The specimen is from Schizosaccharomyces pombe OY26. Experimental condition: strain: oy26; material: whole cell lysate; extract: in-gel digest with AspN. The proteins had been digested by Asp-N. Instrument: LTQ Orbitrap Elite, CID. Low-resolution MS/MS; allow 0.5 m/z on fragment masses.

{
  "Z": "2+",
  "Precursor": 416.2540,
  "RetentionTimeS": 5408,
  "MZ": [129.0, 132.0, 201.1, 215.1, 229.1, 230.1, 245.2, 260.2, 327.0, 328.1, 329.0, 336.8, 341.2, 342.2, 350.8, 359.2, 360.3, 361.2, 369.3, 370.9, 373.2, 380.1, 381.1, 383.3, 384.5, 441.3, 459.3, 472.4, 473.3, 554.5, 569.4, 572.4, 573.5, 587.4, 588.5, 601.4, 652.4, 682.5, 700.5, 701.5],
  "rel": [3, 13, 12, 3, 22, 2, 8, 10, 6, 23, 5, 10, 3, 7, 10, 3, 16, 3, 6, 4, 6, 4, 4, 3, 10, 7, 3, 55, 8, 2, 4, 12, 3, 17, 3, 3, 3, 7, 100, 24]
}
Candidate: MKIVDLI (0.95)
Modifications: none | Molecular formula: C38H70N8O10S | Calculated monoisotopic mass: 830.4936 Da | Error: -0.1 ppm | Share of listed intensity explained: 67% | Cleavages seen: 6 of 6 | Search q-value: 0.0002 | Protein match: Methylenetetrahydrofolate reductase 2 (met11, O74927) | Protein positions: 1-7 | Measured neutral mass: 830.493 Da
Matched peaks: y1 132.0, y2 245.2, y3 360.3, y4 459.3, y5 572.4, y6 700.5, b2 260.2, b3 373.2, b4 472.4, b5 587.4, y4-18 441.3, b5-18 569.4, y6^2 or b6^2 350.8, y3 iso1 361.2, b4 iso1 473.3, y5 iso1 573.5, b5 iso1 588.5, y6 iso1 701.5